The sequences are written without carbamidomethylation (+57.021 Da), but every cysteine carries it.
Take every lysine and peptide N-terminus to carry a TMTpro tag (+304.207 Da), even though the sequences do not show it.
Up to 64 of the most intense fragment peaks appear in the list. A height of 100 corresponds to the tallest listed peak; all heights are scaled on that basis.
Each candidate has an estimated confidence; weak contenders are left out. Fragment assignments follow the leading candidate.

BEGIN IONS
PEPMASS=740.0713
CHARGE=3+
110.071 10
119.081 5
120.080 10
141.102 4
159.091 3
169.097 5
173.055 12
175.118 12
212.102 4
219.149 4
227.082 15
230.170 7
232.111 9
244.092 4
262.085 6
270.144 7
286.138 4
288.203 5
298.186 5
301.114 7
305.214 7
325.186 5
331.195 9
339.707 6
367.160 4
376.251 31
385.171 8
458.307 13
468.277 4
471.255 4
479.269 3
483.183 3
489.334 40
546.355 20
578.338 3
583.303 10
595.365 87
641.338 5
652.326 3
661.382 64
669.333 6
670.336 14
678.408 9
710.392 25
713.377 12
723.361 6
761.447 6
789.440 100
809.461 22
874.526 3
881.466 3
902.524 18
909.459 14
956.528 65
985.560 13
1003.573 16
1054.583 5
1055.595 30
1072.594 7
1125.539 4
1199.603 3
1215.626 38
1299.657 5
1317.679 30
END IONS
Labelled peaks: 789.440: b5, 595.365: y5, 956.528: y8, 661.382: b4, 489.334: b2, 1215.626: y10, 376.251: b1, 1055.595: y9, 710.392: y6, 809.461: y7, 546.355: b3, 902.524: b6, 1003.573: b7, 909.459: b14²⁺, 458.307: y4, 985.560: b7-H2O, 175.118: y1, 173.055: int GD, 110.071: immonium H, 120.080: immonium F, 305.214: whole tag, 301.114: int GDQ, 761.447: a5, 262.085: int TC, 298.186: y5²⁺, 288.203: y2, 1299.657: y11-NH3, 244.092: int DQ, 286.138: int IGD, 874.526: a6, 578.338: y5-NH3
Top hit: AIGDQLTCVFVDHGLLR (very high, 99%)
Modifications: only the fixed ones
Chemical formula: C92[13C]7H161N25[15N]2O28S
Bond coverage: 16 of 16
Measured neutral mass: 2217.192 Da

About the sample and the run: Protease used: trypsin. These spectra were measured on Orbitrap Exploris 480. The software merged each recognised isotope cluster into one peak at charge 1.